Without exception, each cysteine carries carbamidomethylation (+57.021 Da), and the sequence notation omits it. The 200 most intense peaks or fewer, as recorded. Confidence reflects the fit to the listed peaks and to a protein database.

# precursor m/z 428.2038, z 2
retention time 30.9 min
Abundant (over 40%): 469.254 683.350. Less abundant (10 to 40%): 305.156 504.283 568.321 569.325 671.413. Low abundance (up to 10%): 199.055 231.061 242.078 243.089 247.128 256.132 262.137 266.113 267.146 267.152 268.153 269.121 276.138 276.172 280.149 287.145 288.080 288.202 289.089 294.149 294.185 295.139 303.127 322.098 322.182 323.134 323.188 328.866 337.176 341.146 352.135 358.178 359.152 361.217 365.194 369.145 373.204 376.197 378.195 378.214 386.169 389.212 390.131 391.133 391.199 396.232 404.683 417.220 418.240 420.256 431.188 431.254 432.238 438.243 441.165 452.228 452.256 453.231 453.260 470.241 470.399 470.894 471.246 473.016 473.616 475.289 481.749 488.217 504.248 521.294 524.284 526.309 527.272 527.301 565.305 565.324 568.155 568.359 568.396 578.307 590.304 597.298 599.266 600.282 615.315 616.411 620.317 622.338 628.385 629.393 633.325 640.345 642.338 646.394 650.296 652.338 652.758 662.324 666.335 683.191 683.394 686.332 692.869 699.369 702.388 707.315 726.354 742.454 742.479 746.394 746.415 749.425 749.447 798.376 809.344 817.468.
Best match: GDDVFFR, 0.99
PTMs: none
Chemical formula: C39H54N10O12
Theoretical neutral mass: 854.3923 Da
Explained intensity: 45%
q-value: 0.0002
Organism: Caulobacter vibrioides
Observed mass: 854.393 Da
Order taken from the database: F6-R7
Peak assignments: 231.061 (DD internal), 288.080 (b3+), 305.156 (y2-NH3+), 322.182 (y2+), 369.145 (b4-H2O+), 452.228 (y3-NH3+), 469.254 (y3+), 568.321 (y4+), 569.325 (y4+ M+1), 683.350 (y5+), 798.376 (y6+)

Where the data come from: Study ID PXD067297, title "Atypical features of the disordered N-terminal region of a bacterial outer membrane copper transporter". Origin (species): Caulobacter vibrioides NA1000. Experimental condition: strain: NA1000; medium: PYE. The peptides result from digestion with trypsin. The spectra were recorded on timsTOF Pro.